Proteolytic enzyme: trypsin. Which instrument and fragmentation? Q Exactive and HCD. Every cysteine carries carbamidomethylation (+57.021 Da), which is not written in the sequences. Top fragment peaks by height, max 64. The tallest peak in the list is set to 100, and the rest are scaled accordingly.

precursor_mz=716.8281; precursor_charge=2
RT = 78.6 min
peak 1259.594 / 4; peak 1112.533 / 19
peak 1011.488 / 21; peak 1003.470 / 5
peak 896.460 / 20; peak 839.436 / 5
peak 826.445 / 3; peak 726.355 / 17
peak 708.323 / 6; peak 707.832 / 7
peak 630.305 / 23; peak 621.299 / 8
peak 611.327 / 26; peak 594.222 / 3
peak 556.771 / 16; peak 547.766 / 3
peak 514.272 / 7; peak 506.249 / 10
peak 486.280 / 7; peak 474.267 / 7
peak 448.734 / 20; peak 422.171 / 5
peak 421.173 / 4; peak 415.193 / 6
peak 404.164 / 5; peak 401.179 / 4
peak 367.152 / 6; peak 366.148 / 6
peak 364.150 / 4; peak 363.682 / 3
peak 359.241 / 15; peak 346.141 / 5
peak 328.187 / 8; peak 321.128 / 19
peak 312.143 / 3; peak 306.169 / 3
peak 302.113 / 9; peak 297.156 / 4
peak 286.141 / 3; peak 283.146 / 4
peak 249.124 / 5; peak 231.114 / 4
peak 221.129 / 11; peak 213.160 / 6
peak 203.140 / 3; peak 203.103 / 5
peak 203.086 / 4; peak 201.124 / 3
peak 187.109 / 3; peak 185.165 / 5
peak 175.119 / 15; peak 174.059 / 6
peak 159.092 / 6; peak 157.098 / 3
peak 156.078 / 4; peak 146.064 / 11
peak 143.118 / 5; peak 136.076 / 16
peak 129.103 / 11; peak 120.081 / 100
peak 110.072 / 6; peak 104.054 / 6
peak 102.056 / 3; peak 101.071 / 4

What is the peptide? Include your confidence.
  [+42.0106]-MFTDGLDHDALR (99%)

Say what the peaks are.
120.081 (F immonium); 611.327 (y5); 630.305 (y11++); 1011.488 (y9); 896.460 (y8); 448.734 (y8++); 1112.533 (y10); 321.128 (b2); 726.355 (y6); 556.771 (y10++); 359.241 (y3); 175.119 (y1); 221.129 (FT-CO internal); 146.064 (a1); 506.249 (y9++); 621.299 (y11-H2O++); 707.832 (prec-H2O++); 474.267 (y4); 174.059 (b1); 110.072 (H immonium); 104.054 (M immonium); 708.323 (prec-NH3++); 346.141 (FTD-H2O internal); 249.124 (FT internal); 422.171 (b3); 839.436 (y7); 404.164 (b3-H2O); 231.114 (FT-H2O internal); 1259.594 (y11); 364.150 (FTD internal); 421.173 (FTDG internal); 286.141 (DGL internal); 547.766 (y10-H2O++); 363.682 (y6++); 594.222 (b5)

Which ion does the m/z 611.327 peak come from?
Ion y5 is the peak at m/z 611.327: the last 5 residues (HDALR), charge 1+.

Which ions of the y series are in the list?
y1, y3, y4, y5, y6, y7, y8, y9, y10 and y11.

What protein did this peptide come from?
Uncharacterized protein (AXG93_4094s1020, A0A176VXQ3), residues 1 to 12 (not unique: other genes encoding it, 1).

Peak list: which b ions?
b1, b2, b3 and b5.